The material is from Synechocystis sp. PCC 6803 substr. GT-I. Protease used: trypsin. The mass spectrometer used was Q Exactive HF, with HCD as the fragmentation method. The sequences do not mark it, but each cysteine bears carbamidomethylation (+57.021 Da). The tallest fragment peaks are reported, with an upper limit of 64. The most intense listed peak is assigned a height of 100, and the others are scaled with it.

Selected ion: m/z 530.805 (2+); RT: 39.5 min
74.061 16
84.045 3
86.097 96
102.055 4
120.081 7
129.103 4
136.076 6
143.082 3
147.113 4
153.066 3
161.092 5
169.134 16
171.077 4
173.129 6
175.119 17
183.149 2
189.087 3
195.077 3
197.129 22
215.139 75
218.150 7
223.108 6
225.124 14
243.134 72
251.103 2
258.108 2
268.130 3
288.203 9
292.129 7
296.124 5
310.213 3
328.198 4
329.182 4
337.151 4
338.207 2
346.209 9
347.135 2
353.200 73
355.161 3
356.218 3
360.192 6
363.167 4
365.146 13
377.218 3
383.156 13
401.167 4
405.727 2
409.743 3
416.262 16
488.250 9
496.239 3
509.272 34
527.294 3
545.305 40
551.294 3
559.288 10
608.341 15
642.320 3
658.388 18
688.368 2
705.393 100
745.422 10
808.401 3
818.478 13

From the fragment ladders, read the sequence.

The precursor's neutral mass is 1059.595 Da, given m/z 530.805 and charge 2+.

y ladder from the C-terminus, baseline water + proton = 19.018:
y1 147.113: +128.095 = K
y2 218.150: +71.037 = A
y3 346.209: +128.059 = Q
y4 509.272: +163.063 = Y
y5 608.341: +99.069 = V
y6 705.393: +97.052 = P
y7 818.478: +113.085 = L/I
What remains between the final y ion and the whole peptide (MH+)? 242.12 = a gap (could be E + L/I, or K + N, in either order)

Start at 1.007 (a proton) and follow the b series from the N-terminus:
b2 243.134: +242.127 = a gap (could be E + L/I, or K + N, in either order)
b3 356.218: +113.084 = L/I

The steps fix [242.127]LPVYQAK, where a mass stands for residues that they leave open. Mass does not tell L from I, so L stands for either.

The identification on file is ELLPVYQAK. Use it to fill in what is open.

The gap of 242.127 is EL, calculated 242.127.
The whole peptide comes to 1059.596 Da, against 1059.595 measured.

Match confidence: 99%
Interpreted peaks: 147.11 [y1] | 218.15 [y2] | 346.21 [y3] | 509.27 [y4] | 608.34 [y5] | 705.39 [y6] | 353.20 [y6(2+)] | 818.48 [y7] | 409.74 [y7(2+)] | 243.13 [b2] | 356.22 [b3] | 129.10 [y1-18] | 328.20 [y3-18] | 329.18 [y3-17] | 688.37 [y6-17] | 225.12 [b2-18] | 338.21 [b3-18] | 102.06 [a1] | 215.14 [a2] | 169.13 [internal PV-28] | 197.13 [internal PV] | 292.13 [internal YQ] | 310.21 [internal LPV] | 360.19 [internal PVY] | 363.17 [internal YQA] | 488.25 [internal PVYQ] | 559.29 [internal PVYQA] | 84.05 [E-18 immonium] | 86.10 [L/I immonium] | 136.08 [Y immonium]